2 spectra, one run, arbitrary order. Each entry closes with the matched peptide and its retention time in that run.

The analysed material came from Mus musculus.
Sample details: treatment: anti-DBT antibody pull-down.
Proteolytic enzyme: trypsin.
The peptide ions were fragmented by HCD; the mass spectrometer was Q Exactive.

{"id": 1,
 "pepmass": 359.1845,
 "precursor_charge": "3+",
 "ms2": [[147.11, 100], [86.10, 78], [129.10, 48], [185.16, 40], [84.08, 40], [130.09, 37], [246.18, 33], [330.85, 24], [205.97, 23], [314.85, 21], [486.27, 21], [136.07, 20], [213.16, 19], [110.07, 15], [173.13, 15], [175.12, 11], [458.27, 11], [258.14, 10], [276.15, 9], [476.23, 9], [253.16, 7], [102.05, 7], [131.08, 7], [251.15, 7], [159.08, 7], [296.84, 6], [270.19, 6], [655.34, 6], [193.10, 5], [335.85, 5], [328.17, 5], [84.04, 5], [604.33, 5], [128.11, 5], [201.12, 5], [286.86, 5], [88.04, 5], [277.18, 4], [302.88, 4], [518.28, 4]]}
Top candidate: VTGYHLEQ(deam)K, secure, 99%
Explained peaks:
147.11,y1
276.15,y2
518.28,y4
655.34,y5
328.17,y5++
201.12,b2
258.14,b3
129.10,y1-H2O
130.09,y1-NH3
173.13,a2
131.08,internal TG-CO
159.08,internal TG
251.15,internal HL
84.04,imm(E-H2O)
84.08,imm(K-NH3)
86.10,imm(L/I)
102.05,imm(E)
110.07,imm(H)
136.07,imm(Y)
RT: 9.8 min

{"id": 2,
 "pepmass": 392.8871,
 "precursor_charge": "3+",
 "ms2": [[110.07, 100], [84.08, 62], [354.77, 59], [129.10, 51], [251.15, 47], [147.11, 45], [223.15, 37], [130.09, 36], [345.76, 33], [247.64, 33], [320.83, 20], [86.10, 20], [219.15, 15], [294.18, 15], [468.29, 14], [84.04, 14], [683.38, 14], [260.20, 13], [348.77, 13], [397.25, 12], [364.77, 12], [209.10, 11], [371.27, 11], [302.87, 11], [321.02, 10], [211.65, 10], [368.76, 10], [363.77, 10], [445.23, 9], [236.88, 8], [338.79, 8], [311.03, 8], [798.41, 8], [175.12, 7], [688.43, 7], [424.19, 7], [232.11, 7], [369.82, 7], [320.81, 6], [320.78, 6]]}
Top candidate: HLKN(deam)SQAHLK, secure, 99%
Explained peaks:
147.11,y1
260.20,y2
397.25,y3
468.29,y4
683.38,y6
798.41,y7
251.15,b2
247.64,b4++
129.10,y1-H2O
130.09,y1-NH3
223.15,a2
209.10,internal AH
424.19,internal SQAH
84.04,imm(Q-NH3)
84.08,imm(K-NH3)
86.10,imm(L/I)
110.07,imm(H)
RT: 5.1 min